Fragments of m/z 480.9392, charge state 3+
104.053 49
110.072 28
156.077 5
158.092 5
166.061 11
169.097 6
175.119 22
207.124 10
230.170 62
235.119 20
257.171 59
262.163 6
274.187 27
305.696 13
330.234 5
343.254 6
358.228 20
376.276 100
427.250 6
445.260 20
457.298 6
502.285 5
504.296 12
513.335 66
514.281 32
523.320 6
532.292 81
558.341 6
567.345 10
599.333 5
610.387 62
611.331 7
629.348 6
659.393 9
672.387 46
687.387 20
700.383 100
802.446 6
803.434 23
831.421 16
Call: [TMT6plex]-QSSPAMPHK[TMT6plex]
Estimated confidence: very strong
Also possible: none
Mods: a TMT 6/10/11-plex tag on the N-terminus and a TMT 6/10/11-plex tag on K9
Formula: C57[13C]8H107N15[15N]2O17S
Calculated monoisotopic mass: 1439.7961 Da
Mass error: -0.2 ppm
Share of listed intensity explained: 82%
Cleavages seen: 8 of 8
Protein match: TRAF2 and NCK-interacting protein kinase (TNIK, Q9UKE5)
Residues: 546-554
Neutral mass: 1439.796 Da
Fragment annotation: 104.053: imm. M | 110.072: imm. H | 169.097: int PA | 207.124: int PH-28 | 230.170: intact tag | 235.119: int PH | 257.171: y2^2 | 305.696: y3^2 | 330.234: a1 | 358.228: b1 | 376.276: y1 | 427.250: b2-18 | 445.260: b2 | 504.296: a3 | 513.335: y2 | 514.281: b3-18 | 532.292: b3 | 610.387: y3 | 611.331: b4-18 | 629.348: b4 | 672.387: a5 | 700.383: b5 | 831.421: b6

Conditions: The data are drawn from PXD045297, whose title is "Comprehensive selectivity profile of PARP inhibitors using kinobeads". organism=Homo sapiens. Lysate mix (HEK293, K-562, placenta, HepG2) incubated with kinobeads and inhibitor dose series (30 uM start, 5-fold dilution); TMT labelled, no offline fractionation, Orbitrap LC-MS/MS. Experimental condition: material: lysate mix of HEK293, K-562, HepG2 cells and placenta; method: kinobeads pull-down, TMT labelled. The peptides result from digestion with trypsin.